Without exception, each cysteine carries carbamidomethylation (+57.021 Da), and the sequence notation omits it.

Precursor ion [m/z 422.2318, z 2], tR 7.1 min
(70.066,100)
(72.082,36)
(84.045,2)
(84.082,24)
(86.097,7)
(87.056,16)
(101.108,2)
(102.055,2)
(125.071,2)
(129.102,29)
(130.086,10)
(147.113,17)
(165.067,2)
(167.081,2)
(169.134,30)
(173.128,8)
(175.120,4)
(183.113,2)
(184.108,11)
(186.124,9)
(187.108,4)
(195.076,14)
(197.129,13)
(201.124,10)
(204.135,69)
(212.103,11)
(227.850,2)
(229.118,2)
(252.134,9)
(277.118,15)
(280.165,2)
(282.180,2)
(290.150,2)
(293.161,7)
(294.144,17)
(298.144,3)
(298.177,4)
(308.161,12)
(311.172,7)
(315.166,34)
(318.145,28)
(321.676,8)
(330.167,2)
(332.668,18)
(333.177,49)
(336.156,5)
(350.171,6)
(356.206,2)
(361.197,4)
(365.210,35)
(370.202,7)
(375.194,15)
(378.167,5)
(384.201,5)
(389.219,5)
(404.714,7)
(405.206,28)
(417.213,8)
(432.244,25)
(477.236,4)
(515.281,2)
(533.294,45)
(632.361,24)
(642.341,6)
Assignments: y(1) +K (147.113); y(2) +G (204.135); y(3) +E (333.177); y(4) +V (432.244); y(5) +T (533.294); y(6) +V (632.361); y(7)++ +P (365.210); b(2) +NP (212.103); b(3) +V (311.172); y(1)-H2O (129.102); y(1)-NH3 (130.086); y(2)-H2O (186.124); y(2)-NH3 (187.108); y(3)-H2O (315.166); y(5)-H2O (515.281); y(7)-H2O++ (356.206); b(2)-NH3 (195.076); b(3)-H2O (293.161); b(3)-NH3 (294.144); a(1) (87.056); a(2) (184.108); int. PV-CO (169.134); int. VT-CO (173.128); int. VT-H2O (183.113); int. PV (197.129); int. VT (201.124); int. VE (229.118); int. PVT-H2O (280.165); int. PVT (298.177); int. TVE (330.167); imm. P (70.066); imm. V (72.082); imm. E-H2O (84.045); imm. K-NH3 (84.082); imm. K (101.108); imm. E (102.055)
Rank 1: NPVTVEGK - almost certain
Mods: none
Matched intensity: 75%
Backbone bonds with an ion: 7 of 7

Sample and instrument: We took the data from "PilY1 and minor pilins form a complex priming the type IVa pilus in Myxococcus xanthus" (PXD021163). Sample source (organism): Myxococcus xanthus DK 1622. The sample: strain: DK1622 derivative. For digestion, trypsin was used. Source instrument: Q Exactive.